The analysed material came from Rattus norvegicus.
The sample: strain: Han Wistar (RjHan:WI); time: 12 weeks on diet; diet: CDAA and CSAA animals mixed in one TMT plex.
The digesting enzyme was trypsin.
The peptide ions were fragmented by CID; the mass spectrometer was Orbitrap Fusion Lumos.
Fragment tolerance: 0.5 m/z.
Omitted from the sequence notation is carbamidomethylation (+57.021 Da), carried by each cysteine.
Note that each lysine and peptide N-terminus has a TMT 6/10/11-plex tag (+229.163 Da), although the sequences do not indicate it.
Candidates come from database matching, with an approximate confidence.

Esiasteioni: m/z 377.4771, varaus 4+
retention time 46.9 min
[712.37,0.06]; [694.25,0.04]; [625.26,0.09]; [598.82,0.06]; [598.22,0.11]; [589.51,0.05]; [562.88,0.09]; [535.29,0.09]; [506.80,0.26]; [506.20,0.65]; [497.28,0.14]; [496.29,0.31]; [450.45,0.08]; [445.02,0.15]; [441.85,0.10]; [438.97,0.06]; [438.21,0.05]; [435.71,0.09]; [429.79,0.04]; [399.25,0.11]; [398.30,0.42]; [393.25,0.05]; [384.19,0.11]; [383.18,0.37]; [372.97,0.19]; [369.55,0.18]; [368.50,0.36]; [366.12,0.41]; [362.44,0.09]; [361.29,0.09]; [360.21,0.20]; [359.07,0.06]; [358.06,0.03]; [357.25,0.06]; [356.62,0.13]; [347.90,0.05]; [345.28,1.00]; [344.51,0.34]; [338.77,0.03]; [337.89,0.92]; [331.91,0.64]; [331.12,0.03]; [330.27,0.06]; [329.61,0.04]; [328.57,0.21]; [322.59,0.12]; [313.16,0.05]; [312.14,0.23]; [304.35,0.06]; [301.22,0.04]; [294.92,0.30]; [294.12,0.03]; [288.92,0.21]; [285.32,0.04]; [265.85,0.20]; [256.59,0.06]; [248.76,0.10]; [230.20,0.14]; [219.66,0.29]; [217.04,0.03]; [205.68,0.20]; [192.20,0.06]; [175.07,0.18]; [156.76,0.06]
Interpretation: AHKSEIAHR (0.99)
Modified residues: only the fixed ones | Molecular formula: C60[13C]8H113N19[15N]2O17 | Monoisotopic mass: 1505.8832 Da | Explained intensity: 42% | Backbone bonds with an ion: 8 of 8 | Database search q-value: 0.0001 | From protein: Albumin (Alb, P02770) | Residues: 26-34 | Species: Rattus norvegicus | Observed mass: 1505.879 Da | Peptide ends: one end was not made by the enzyme
Annotation:
175.07,y1
219.66,b2^2
248.76,y4^2
294.12,y2-H2O
301.22,b1
312.14,y2
337.89,b5^3
356.62,y6^2
372.97,prec-H2O^4
383.18,y3
384.19,y3 M+1
398.30,b3^2
438.21,b2
441.85,b4^2
496.29,y4
497.28,y4 M+1
506.20,b5^2
535.29,y7^2
562.88,b6^2
598.22,b7^2
625.26,y5
712.37,y6